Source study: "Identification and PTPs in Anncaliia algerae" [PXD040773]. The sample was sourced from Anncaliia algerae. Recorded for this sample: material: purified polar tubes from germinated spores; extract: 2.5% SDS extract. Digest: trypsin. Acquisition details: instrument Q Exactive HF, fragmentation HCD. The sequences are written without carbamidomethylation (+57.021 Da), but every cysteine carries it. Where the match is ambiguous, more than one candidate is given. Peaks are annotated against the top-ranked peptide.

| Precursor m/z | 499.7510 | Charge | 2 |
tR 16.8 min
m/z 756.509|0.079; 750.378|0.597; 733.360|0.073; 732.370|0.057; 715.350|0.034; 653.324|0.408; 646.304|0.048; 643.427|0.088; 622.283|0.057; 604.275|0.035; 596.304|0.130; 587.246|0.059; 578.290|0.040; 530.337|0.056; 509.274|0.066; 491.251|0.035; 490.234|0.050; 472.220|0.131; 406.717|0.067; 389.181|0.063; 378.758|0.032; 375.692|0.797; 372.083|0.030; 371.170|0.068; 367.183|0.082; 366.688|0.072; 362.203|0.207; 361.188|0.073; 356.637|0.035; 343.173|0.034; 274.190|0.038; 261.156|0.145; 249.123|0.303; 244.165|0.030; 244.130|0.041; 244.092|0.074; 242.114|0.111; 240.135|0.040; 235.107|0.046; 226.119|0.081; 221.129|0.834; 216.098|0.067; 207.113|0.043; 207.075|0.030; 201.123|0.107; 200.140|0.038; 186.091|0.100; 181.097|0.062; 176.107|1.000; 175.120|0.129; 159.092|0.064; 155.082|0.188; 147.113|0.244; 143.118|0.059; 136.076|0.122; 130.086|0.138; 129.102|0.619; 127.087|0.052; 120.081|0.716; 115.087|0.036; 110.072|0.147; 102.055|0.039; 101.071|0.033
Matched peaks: 147.113 y1 | 261.156 y2 | 362.203 y3 | 509.274 y4 | 596.304 y5 | 653.324 y6 | 750.378 y7 | 375.692 y7++ | 249.123 b2 | 490.234 b5 | 129.102 y1-H2O | 130.086 y1-NH3 | 244.130 y2-NH3 | 578.290 y5-H2O | 732.370 y7-H2O | 366.688 y7-H2O++ | 367.183 y7-NH3++ | 472.220 b5-H2O | 221.129 a2 | 127.087 PG-CO internal | 155.082 PG internal | 207.113 SF-CO internal | 216.098 TN internal | 235.107 SF internal | 242.114 PGS internal | 389.181 PGSF internal | 604.275 PGSFTN internal | 120.081 imm(F)
Peptide: FTPGSFTNK, near certain, 99%
PTMs: none
Calculated monoisotopic mass: 997.4869 Da
Bond coverage: 7 of 8
Protein match: Small ribosomal subunit protein uS2 (H312_01630, A0A059F1D3)
Protein positions: 102-110
Taxon: Anncaliia algerae
Measured neutral mass: 997.487 Da
Order not shown by the fragments: F1-T2